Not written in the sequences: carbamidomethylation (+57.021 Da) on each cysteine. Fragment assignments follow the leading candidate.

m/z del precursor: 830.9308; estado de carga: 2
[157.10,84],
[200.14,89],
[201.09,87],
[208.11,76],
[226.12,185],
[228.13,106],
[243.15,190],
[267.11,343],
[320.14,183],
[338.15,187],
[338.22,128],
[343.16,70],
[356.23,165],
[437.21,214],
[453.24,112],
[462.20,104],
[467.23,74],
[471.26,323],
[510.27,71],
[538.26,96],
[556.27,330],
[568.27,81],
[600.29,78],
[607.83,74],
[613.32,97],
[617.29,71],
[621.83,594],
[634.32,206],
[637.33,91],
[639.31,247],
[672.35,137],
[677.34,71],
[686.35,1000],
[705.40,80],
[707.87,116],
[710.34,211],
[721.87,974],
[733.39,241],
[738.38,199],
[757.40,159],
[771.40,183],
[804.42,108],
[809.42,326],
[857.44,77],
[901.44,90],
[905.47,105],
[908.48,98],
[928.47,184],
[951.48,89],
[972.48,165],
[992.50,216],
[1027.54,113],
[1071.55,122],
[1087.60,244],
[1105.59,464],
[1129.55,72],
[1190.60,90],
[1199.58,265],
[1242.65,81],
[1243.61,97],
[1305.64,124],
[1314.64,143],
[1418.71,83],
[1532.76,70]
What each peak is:
y5+	556.27
y8+ +TSI	857.44
y9+ +A	928.47
y10+ +V	1027.54
y11+ +Y	1190.60
y12+ +D	1305.64
y13+ +L	1418.71
y14+ +N	1532.76
b2+ +KN	243.15
b3+ +L	356.23
b4+ +D	471.26
b5+ +Y	634.32
b6+ +V	733.39
b7+ +A	804.42
b8+ +T	905.47
b8++	453.24
b9+ +S	992.50
b10+ +I	1105.59
b11+ +H	1242.65
b11++	621.83
b12++ +E	686.35
b13++ +A	721.87
b14++ +V	771.40
y5-H2O+	538.26
y7-H2O+	738.38
b2-NH3+	226.12
b3-H2O+	338.22
b5-NH3+	617.29
b11-NH3++	613.32
b12-H2O++	677.34
a6+	705.40
int. NL-CO	200.14
int. EA	201.09
int. NL	228.13
int. HE	267.11
int. HEA-H2O	320.14
int. HEA	338.15
int. NLD	343.16
int. HEAV	437.21
int. SIHE	467.23
Interpretation: KNLDYVATSIHEAVT
Estimated confidence: 99%
PTMs: none | Chemical formula: C73H117N19O25 | Theoretical neutral mass: 1659.8468 Da | Bonds covered: 14 of 14 | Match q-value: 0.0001 | Taxon: Mus musculus | Neutral mass: 1659.847 Da | Order not shown by the fragments: none

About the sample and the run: The workflow contained no protease digestion step. The instrument was Q Exactive.